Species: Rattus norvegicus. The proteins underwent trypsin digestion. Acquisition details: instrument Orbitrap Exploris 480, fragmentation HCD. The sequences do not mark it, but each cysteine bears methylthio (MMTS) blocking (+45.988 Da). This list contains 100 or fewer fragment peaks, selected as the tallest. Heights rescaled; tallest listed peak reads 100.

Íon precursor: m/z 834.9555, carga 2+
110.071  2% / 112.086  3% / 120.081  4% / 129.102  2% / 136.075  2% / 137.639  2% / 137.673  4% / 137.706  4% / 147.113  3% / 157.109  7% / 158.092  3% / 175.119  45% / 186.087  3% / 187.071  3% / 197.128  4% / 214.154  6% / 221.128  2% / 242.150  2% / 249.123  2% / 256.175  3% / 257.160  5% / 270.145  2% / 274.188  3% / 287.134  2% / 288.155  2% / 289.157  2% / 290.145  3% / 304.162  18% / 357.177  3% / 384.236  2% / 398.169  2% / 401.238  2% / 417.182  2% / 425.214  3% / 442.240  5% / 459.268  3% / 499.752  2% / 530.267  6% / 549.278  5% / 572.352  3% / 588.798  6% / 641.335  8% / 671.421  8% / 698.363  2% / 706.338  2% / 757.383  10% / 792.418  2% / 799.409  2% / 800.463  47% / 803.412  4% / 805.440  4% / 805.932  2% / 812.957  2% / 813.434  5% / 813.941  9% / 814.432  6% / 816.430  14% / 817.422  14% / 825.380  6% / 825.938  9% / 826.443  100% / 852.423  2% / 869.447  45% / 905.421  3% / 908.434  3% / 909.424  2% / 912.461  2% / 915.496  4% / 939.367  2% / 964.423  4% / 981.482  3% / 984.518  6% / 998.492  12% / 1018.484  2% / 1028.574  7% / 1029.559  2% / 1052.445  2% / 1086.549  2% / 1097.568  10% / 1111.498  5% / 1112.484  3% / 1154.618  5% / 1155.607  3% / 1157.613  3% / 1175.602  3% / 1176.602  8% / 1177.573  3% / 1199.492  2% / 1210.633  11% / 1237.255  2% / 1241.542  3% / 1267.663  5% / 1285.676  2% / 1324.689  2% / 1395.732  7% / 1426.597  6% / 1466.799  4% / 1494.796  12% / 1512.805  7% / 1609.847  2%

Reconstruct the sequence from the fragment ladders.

The precursor ion (m/z 834.9555, charge 2+) has a neutral mass of 1667.896 Da.

y series, read from the C-terminus, starting from water plus a proton (19.018):
y1 175.119: +156.101 = R
y2 274.188: +99.069 = V
y4 459.268: +185.080 = perhaps A + N, or G + Q (order unknown)
y5 572.352: +113.084 = L/I
y6 671.421: +99.069 = V
y7 800.463: +129.042 = E
y8 915.496: +115.033 = D
y9 1028.574: +113.078 = L/I
y10 1157.613: +129.039 = E
y11 1285.676: +128.063 = Q
y13 1512.805: +227.129 = perhaps A + R, or L/I + N, or Q + V (order unknown)
Difference between MH+ and the last y ion: 156.10 = R

b series from the N-terminal end, starting value H+ (1.007):
b2 256.175: +255.168 = perhaps R + V (order unknown)
b3 384.236: +128.061 = Q
b5 641.335: +257.099 = perhaps A + W, or E + Q (order unknown)
b7 869.447: +228.112 = perhaps D + L/I, or E + V, or M + P (order unknown)
b8 998.492: +129.045 = E
b9 1097.568: +99.076 = V
b10 1210.633: +113.065 = L/I
b11 1267.663: +57.030 = G
b12 1395.732: +128.069 = Q
b13 1494.796: +99.064 = V
Spacing between the final b ion and MH+ minus water: 156.10 = R

Joining the ladders at b 256.175 and y 1512.805: 99.07 = V

Calculated mass 1667.895 Da; matched peptide RVQQEIDEVIGQVR. These steps cannot tell L from I.

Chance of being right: 99%
What each peak is: prec-NH3++ (826.443); y7 (800.463); b7 (869.447); y1 (175.119); b8 (998.492); b13 (1494.796); b10 (1210.633); b9 (1097.568); y6 (671.421); b5 (641.335); b12 (1395.732); y1-H2O (157.109); y13 (1512.805); y9 (1028.574); b9++ (549.278); y4-NH3 (442.240); y2-NH3 (257.160); b11 (1267.663); a13 (1466.799); y8 (915.496); y1-NH3 (158.092); y5 (572.352); y4 (459.268); immonium R-NH3 (112.086); GQ internal (186.087); b2 (256.175); y2 (274.188); y10 (1157.613); b3 (384.236); y11 (1285.676); b7-NH3 (852.423); b12++ (698.363); b8++ (499.752)